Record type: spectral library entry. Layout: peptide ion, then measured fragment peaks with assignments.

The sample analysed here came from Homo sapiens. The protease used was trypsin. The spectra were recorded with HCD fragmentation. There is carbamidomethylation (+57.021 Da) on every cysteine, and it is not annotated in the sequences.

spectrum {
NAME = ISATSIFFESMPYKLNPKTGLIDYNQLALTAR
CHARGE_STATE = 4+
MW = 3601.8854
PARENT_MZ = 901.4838
m/z intensité attribution
110.072 10
120.081 44 Imm-F
129.103 25
136.076 27 Imm-Y
153.103 10
173.129 43 a2
175.120 16 y1
183.113 34 b2-H2O
191.118 10
201.124 43 b2
226.155 13 int. PK
242.114 16 int. SAT-H2O
254.151 29 b3-H2O
260.125 10 int. SAT
267.150 13 int. FF-CO
272.161 10 b3
295.145 14 int. FF
311.136 12
329.147 18
347.204 25 y3
355.198 14 b4-H2O
373.209 12 b4
424.225 22
442.231 29 b5-H2O
460.290 32 y4
531.327 100 y5
610.396 10 int. PKTGLI
616.349 13 int. PYKLN
644.411 65 y6
768.443 10
772.471 26 y7
779.374 12
878.440 21
886.518 22 y8
887.507 26 y16²⁺
887.998 12
961.508 15
962.510 20
991.517 12
1010.874 18 y26³⁺
1048.554 11 b28³⁺
1049.571 34 y9
1077.569 10 y28³⁺
1110.555 10
1111.903 13
1112.280 13
1129.590 12
1134.925 10 y30³⁺
1135.274 20
1135.921 11
1164.284 20
1164.608 59 y10
1186.658 12 y21-NH3²⁺
1195.170 42 y21²⁺
1260.684 11 y22²⁺
1277.688 24 y11
1278.167 10
1304.218 14 y23²⁺
1368.729 11 y24²⁺
1442.267 12 y25²⁺
1447.799 14 y13
1515.820 13
1516.302 24
1548.845 13 y14
}
Chance of being right: 0.99

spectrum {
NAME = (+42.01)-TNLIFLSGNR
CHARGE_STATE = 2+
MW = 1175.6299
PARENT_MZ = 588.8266
m/z intensité attribution
110.072 4
116.071 2 a1
120.082 5 Imm-F
129.103 2
130.087 2
136.077 5
141.103 2
147.114 2
153.067 5
159.093 1
168.078 1
171.077 2
173.129 2 int. LS-CO
175.120 5 y1
195.078 1
196.073 4
199.182 3 int. LI-CO
201.125 2 int. LS
203.050 1
212.105 8
213.994 1
222.089 1
223.073 3
227.177 2 int. LI
233.166 2 int. IF-CO
240.100 69 b2-H2O
258.110 11 b2
261.161 2 int. IF
272.178 2
284.011 2
308.163 7
325.189 10
346.186 7 y3
353.184 40 b3-H2O
371.195 8 b3
415.201 1
416.190 3 y4-NH3
421.248 13
433.219 20 y4
438.275 3
449.244 2
455.971 1
459.265 1
466.269 9 b4-H2O
484.279 2 b4
529.277 1 y5-NH3
546.304 27 y5
557.324 3
562.309 2
613.336 2 b5-H2O
618.853 3
670.406 1
675.381 4
676.348 3 y6-NH3
693.373 100 y6
724.391 1
732.907 8
741.449 2
757.416 1
768.439 2
806.458 48 y7
809.459 2
825.951 3
919.543 24 y8
}
Chance of being right: 0.99